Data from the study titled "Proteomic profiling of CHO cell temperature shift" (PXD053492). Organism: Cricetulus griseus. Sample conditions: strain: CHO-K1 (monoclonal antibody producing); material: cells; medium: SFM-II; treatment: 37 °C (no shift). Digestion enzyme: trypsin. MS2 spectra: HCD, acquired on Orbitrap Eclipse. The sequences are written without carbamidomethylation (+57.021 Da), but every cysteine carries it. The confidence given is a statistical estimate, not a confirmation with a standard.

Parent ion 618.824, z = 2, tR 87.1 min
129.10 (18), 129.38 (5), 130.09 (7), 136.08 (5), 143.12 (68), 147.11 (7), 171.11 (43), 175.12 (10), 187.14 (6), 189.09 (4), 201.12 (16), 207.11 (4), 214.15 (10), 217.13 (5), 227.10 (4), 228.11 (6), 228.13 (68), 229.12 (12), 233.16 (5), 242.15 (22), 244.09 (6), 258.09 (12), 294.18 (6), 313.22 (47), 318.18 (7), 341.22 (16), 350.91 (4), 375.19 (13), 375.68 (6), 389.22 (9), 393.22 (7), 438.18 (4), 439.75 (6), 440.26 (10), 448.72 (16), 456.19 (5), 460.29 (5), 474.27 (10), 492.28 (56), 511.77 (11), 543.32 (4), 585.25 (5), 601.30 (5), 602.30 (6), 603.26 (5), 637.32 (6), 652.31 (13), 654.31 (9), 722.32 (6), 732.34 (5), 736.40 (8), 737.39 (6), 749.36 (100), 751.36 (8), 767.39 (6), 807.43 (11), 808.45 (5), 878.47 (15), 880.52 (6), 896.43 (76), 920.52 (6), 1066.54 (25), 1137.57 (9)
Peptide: VAGIFPCPTFK
ID confidence: 99%
Alternative assignments: none found
Modified residues: only the fixed ones | Elemental formula: C59H89N13O14S | Bond coverage: 9 of 10 | Observed mass: 1235.633 Da
Peak identities:
mz,ion
129.10,y1-H2O
130.09,y1-NH3
143.12,a2
147.11,y1
171.11,b2
228.13,b3
242.15,AGI internal
258.09,PC internal
294.18,y2
313.22,a4
318.18,GIF internal
341.22,b4
375.19,y6²⁺
389.22,AGIF internal
448.72,y7²⁺
456.19,PCPT internal
474.27,y4-H2O
492.28,y4
603.26,PCPTF internal
652.31,y5
732.34,y6-NH3
749.36,y6
896.43,y7
1066.54,y9
1137.57,y10